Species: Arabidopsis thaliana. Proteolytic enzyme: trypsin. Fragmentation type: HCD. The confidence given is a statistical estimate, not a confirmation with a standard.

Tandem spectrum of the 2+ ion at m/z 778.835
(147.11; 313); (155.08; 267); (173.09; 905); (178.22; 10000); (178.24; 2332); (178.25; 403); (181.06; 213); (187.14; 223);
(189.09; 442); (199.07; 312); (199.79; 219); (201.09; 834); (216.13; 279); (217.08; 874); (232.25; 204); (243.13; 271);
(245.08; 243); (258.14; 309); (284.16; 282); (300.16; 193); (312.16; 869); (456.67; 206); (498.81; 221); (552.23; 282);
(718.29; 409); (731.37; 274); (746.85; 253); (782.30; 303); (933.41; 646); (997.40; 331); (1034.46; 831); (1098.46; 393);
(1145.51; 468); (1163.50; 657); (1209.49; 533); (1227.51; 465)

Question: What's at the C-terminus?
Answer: Lysine (K).

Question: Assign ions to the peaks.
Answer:
147.11	y1
189.09	a2
199.07	b2-18
217.08	b2
258.14	y2-18
312.16	b3-18
552.23	y4
718.29	y6-64
782.30	y6
933.41	y8-64
997.40	y8
1034.46	y9-64
1098.46	y9
1163.50	y10-64
1209.49	y10-18
1227.51	y10

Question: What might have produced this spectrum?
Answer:
1. DTIETSKDDM[Oxidation]EEK, probability 0.99

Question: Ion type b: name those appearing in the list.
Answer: b2.